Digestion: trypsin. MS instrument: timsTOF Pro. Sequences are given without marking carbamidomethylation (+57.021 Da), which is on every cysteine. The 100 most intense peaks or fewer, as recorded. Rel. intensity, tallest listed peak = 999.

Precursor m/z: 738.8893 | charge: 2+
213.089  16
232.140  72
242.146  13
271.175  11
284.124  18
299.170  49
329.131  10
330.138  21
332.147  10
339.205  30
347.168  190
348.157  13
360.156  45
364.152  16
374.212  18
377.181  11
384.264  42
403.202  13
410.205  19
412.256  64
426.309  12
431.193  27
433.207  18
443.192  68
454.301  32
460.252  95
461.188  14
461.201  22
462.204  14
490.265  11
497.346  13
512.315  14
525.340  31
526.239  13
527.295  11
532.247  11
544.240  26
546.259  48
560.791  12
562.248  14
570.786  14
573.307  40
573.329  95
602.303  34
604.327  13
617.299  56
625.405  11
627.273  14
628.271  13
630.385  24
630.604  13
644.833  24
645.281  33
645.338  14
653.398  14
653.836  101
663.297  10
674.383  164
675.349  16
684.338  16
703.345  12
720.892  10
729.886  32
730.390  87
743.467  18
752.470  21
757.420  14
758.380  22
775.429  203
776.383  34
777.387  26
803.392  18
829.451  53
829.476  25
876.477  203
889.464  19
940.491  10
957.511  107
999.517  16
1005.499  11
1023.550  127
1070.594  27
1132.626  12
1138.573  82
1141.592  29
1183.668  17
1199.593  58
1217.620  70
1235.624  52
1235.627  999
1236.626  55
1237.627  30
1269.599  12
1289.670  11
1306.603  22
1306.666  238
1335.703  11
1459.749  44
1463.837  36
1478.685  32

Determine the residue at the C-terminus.
Arginine (R)

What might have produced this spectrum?
- GLAPDFTTTLLN[Deamidated]GR, probability 99%

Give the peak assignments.
int PD at 213.09; y2 at 232.14; int APD at 284.12; y3-NH3 at 330.14; b4 at 339.21; y3 at 347.17; int PDF at 360.16; int DFT at 364.15; int APDF at 431.19; y4 at 460.25; int PDFT at 461.20; int PDFT isotope at 462.20; y10-H2O++ at 560.79; int PDFTT at 562.25; y5 at 573.33; y12-H2O++ at 644.83; y12-H2O++ isotope at 645.34; y12++ at 653.84; int PDFTTT at 663.30; y6 at 674.38; b7-H2O at 684.34; parent-H2O++ at 729.89; y7-H2O at 757.42; y7 at 775.43; b8 at 803.39; y8 at 876.48; b10-H2O at 999.52; y9 at 1023.55; y10 at 1138.57; y11-H2O at 1217.62; y11 at 1235.63; y11 isotope at 1236.63; y11 2nd isotope at 1237.63; y12 at 1306.67

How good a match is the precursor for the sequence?
Using the theoretical m/z of 738.8883, one obtains an error of +1.4 ppm.